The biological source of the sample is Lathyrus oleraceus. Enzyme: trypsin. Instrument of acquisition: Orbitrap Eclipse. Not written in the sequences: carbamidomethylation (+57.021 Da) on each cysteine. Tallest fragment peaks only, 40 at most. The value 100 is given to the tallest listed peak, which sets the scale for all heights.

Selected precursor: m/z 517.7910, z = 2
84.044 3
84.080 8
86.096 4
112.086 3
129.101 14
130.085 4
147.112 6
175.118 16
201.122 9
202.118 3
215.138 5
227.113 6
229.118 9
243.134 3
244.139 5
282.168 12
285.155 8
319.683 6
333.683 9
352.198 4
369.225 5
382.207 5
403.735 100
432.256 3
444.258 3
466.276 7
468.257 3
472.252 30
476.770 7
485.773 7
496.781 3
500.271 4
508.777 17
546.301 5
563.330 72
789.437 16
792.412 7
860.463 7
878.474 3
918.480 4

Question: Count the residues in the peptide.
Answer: Residues: 9.

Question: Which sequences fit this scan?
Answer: VESRPPPPR
Confidence: almost certain

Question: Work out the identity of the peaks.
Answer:
immonium E-H2O 84.044
immonium R-NH3 112.086
y1 175.118
a2 201.122
b2 229.118
SR internal 244.139
y5^2 282.168
b5^2 285.155
b6^2 333.683
y3-NH3 352.198
y3 369.225
b7^2 382.207
y7^2 403.735
a4 444.258
y4 466.276
y8^2 468.257
b4 472.252
y5-NH3 546.301
y5 563.330
y7-NH3 789.437
b8 860.463
y8-NH3 918.480